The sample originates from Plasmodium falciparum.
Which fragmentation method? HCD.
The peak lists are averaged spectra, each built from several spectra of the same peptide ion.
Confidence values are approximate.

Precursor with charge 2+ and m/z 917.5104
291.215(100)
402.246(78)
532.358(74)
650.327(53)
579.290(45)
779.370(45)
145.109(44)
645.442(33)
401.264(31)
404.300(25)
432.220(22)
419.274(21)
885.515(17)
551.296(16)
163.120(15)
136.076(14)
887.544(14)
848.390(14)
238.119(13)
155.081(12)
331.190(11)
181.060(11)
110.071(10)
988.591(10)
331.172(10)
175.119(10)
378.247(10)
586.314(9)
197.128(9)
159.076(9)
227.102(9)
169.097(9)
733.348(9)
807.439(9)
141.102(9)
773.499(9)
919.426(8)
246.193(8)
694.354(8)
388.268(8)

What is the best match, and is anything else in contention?
[iTRAQ4plex]-WTPGM[Oxidation]LTNQIIQK[iTRAQ4plex] (99%)

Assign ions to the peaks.
145.11: cleaved tag
155.08: int(PG)
291.22: y1
331.19: b1
401.26: y2-H2O
402.25: y2-NH3
419.27: y2
532.36: y3
586.31: b4
645.44: y4
733.35: b5
773.50: y5
885.52: p-CH4SO²⁺
887.54: y6
988.59: y7

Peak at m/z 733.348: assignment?
The m/z 733.348 peak is b5, meaning the first 5 residues (WTPGM), charge 1+.